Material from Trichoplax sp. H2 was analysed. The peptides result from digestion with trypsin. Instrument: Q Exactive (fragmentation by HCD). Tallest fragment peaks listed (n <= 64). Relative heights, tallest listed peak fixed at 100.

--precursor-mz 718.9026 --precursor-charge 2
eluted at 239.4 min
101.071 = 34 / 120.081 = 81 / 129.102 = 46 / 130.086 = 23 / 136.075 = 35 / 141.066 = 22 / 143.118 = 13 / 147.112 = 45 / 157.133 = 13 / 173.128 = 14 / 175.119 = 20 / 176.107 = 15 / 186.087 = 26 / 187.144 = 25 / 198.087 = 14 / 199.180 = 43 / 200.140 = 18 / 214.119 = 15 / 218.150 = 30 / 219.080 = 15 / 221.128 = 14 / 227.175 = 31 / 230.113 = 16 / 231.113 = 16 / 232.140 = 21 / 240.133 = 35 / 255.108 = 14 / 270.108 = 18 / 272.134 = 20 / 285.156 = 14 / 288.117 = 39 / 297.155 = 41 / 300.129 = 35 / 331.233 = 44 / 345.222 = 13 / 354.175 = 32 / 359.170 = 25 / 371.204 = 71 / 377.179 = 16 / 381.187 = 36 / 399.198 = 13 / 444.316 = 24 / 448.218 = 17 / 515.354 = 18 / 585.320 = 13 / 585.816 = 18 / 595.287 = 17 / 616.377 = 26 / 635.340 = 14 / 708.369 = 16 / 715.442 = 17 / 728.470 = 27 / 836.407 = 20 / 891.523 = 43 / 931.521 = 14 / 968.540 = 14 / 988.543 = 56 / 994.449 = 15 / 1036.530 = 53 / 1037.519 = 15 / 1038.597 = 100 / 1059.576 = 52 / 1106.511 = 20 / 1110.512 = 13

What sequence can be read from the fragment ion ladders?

The 2+ precursor at m/z 718.9026 corresponds to a neutral mass of 1435.791 Da.

y-ion ladder, read starting at the C-terminus, from H2O plus a proton (19.018):
y1 147.112: +128.094 = K
y2 218.150: +71.038 = A
y3 331.233: +113.083 = L/I
y4 444.316: +113.083 = L/I
y5 515.354: +71.038 = A
y7 728.470: +213.116 = maybe G + R, or N + V; order not shown
y8 891.523: +163.053 = Y
y9 1038.597: +147.074 = F
From the last y ion up to MH+: 398.20 = a gap of unknown composition

Here is the b series, read from the N-terminus and starting from a proton (1.007):
b? 186.087: +185.080 = maybe A + N, or G + Q; order not shown
b? 300.129: +114.042 = maybe N, or G + G
b? 399.198: +99.069 = V

These steps get as far as [gap 185.080][gap 114.042]VFY[gap 213.116]ALLAK, leaving the gaps open. Read L as L or I.

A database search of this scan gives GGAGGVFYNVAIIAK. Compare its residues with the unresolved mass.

Gap 185.080 -> GGA (185.080)
Gap 114.042 -> GG (114.043)
Gap 213.116 -> NV (213.111)
The peptide's calculated mass is 1435.782 Da.

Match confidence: highly likely
Matched peaks: 1038.597 (y9) | 120.081 (imm F) | 371.204 (a6) | 129.102 (y1-H2O) | 147.112 (y1) | 331.233 (y3) | 891.523 (y8) | 381.187 (b6-H2O) | 300.129 (b5) | 136.075 (imm Y) | 218.150 (y2) | 728.470 (y7) | 186.087 (b3) | 444.316 (y4) | 130.086 (y1-NH3) | 272.134 (a5) | 515.354 (y5) | 200.140 (y2-H2O) | 448.218 (internal YNVA) | 377.179 (internal YNV) | 214.119 (internal GGV) | 285.156 (internal NVA) | 399.198 (b6)